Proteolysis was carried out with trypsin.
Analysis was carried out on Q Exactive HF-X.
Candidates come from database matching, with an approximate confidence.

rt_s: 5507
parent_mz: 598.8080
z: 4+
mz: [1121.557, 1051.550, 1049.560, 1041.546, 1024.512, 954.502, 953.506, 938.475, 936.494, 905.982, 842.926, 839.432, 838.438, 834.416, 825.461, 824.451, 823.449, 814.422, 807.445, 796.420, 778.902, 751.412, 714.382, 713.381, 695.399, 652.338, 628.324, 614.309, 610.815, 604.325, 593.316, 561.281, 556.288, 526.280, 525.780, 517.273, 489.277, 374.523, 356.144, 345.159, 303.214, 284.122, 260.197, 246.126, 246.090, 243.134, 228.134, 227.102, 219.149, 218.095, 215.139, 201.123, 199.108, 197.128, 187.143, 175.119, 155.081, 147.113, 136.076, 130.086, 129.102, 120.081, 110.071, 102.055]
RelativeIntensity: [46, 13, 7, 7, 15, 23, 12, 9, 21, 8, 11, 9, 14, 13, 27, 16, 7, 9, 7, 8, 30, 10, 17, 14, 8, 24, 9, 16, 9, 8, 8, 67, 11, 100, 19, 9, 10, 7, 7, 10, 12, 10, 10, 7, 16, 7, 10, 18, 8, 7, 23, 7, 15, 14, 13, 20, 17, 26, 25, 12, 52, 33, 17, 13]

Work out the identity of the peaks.
y1 at 175.12, y2 at 303.21, y4 at 489.28, y5 at 652.34, y6 at 751.41, y7 at 838.44, y9 at 1024.51, y10 at 1121.56, y10++ at 561.28, y10+++ at 374.52, y11++ at 610.82, b6 at 614.31, b7 at 713.38, b8 at 814.42, b10 at 1041.55, b8-H2O at 796.42, internal PGE at 284.12, internal NMV at 345.16, E immonium at 102.06, Y immonium at 136.08

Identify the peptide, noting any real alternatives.
GKEDALVTLNMVPGESVYGEKR (very high, 99%)